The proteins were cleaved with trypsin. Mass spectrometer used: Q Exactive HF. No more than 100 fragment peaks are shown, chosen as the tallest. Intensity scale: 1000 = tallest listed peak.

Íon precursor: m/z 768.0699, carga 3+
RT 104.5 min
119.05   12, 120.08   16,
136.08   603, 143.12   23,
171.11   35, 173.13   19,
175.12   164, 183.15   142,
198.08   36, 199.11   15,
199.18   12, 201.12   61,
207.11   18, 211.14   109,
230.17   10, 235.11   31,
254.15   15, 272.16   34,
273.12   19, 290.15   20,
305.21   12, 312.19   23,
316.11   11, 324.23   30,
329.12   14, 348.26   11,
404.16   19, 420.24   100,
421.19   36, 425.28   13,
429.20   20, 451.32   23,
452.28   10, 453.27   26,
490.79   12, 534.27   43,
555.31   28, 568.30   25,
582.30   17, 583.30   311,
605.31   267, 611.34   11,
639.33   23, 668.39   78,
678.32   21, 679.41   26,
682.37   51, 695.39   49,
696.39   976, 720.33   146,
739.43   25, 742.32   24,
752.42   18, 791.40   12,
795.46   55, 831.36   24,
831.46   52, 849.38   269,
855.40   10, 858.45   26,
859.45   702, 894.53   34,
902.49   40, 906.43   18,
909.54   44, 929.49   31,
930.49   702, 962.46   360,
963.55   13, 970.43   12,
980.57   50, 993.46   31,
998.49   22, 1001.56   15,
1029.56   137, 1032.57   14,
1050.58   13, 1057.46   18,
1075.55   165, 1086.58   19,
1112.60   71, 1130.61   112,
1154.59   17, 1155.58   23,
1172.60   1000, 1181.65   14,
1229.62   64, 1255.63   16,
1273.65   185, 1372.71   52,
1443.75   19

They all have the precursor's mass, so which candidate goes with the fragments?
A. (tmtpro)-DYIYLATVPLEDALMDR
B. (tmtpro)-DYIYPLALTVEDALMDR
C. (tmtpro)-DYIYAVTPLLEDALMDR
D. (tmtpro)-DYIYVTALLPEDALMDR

(tmtpro)-DYIYAVTPLLEDALMDR, labeled C. The number of matched b and y ions is 13 for A, 12 for B, 20 for C and 14 for D.

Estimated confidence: secure
What each peak is:
immonium Y 136.08
internal-AV-CO 143.12
internal-AV 171.11
internal-VT-CO 173.13
y1 175.12
internal-PL-CO 183.15
internal-TP 199.11
internal-VT 201.12
internal-YA-CO 207.11
internal-PL 211.14
internal-YA 235.11
internal-AVT-H2O 254.15
internal-AVT 272.16
y2-NH3 273.12
y2 290.15
whole tag 305.21
internal-TPL 312.19
internal-EDA 316.11
internal-PLL 324.23
y3-NH3 404.16
b1 420.24
y3 421.19
internal-TPLL 425.28
internal-LEDA 429.20
internal-PLLE 453.27
y4 534.27
a2 555.31
internal-PLLED 568.30
b2 583.30
y5 605.31
internal-PLLEDA 639.33
a3 668.39
b3 696.39
y6 720.33
y7-H2O 831.36
a4 831.46
y7 849.38
b4 859.45
a5 902.49
b5 930.49
y8 962.46
a6 1001.56
b6 1029.56
y9 1075.55
b7-H2O 1112.60
b7 1130.61
y10-H2O 1154.59
y10-NH3 1155.58
y10 1172.60
y11-H2O 1255.63
y11 1273.65
y12 1372.71
y13 1443.75